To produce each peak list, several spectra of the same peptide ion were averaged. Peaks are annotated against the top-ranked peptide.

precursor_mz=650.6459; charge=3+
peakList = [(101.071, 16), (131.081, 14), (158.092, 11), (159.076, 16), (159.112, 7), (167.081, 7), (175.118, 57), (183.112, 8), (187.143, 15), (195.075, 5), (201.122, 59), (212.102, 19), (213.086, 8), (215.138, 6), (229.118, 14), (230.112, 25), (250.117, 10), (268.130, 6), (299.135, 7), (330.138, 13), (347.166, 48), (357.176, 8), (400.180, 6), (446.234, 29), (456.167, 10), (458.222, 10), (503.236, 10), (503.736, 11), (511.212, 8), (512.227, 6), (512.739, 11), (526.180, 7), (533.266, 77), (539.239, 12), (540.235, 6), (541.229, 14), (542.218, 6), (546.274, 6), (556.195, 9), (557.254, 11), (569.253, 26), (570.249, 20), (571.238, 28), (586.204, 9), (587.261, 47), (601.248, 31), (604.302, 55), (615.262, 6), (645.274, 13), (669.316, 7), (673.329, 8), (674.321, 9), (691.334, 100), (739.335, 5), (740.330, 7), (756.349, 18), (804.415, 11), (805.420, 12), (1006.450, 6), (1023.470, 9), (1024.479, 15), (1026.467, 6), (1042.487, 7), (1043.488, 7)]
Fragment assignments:
y(1)	175.118
y(3)	347.166
y(4)	446.234
y(5)	533.266
y(6)	604.302
y(7)	691.334
y(8)	804.415
b(2)	229.118
b(3)	357.176
y(1)-NH3	158.092
y(3)-NH3	330.138
y(7)-H2O	673.329
a(2)	201.122
internal SA-CO	131.081
internal SA	159.076
internal TL-CO	187.143
internal TQ-H2O	212.102
internal TL	215.138
internal TQ	230.112
internal QSPS	400.180
imm. Q	101.071
Candidates:
* DIQM[Carbamidomethyl]TQSPSTLSASVGDR, 99%
Theoretical neutral mass: 1948.9160 Da
Order not shown by the fragments: D1-I2, M4-T10, G16-D17

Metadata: Frag. method: HCD.